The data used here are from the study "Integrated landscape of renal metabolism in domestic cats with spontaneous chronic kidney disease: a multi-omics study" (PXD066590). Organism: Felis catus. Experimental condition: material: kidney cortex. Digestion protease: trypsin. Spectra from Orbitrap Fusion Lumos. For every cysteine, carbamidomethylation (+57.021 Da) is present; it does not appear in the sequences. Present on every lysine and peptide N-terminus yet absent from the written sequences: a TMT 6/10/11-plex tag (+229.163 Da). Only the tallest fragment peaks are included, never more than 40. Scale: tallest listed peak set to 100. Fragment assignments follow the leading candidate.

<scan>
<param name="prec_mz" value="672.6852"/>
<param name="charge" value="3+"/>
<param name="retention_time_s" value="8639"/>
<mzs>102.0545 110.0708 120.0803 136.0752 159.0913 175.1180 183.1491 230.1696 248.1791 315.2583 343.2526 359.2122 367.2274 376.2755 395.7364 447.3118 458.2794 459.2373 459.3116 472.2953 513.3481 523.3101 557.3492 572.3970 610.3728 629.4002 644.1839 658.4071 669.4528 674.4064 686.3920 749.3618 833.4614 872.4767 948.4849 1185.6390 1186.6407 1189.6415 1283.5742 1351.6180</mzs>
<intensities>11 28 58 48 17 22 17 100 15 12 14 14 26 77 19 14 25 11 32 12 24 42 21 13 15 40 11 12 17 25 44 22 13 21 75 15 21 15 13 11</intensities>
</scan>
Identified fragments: 230.1696: whole tag, 376.2755: y_1, 948.4849: b_6, 120.0803: immonium F, 136.0752: immonium Y, 686.3920: b_4, 523.3101: y_2, 459.3116: y_2-CH4SO, 367.2274: y_4²⁺, 458.2794: b_2, 557.3492: b_3, 395.7364: y_5²⁺, 669.4528: y_4-CH4SO, 343.2526: b_1, 833.4614: b_5, 572.3970: y_3-CH4SO, 315.2583: a_1, 102.0545: immonium E
Assignment: IDVEFDYDGPLM(ox)K (secure, 99%)
Theoretical neutral mass: 2015.0327 Da | Backbone bonds with an ion: 10 of 12 | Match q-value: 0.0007 | Protein match: 4-aminobutyrate aminotransferase, mitochondrial (ABAT, A0ABI7WPM3) | Species: Felis catus | Measured neutral mass: 2015.034 Da | Order taken from the database: Y7-D8, P10-L11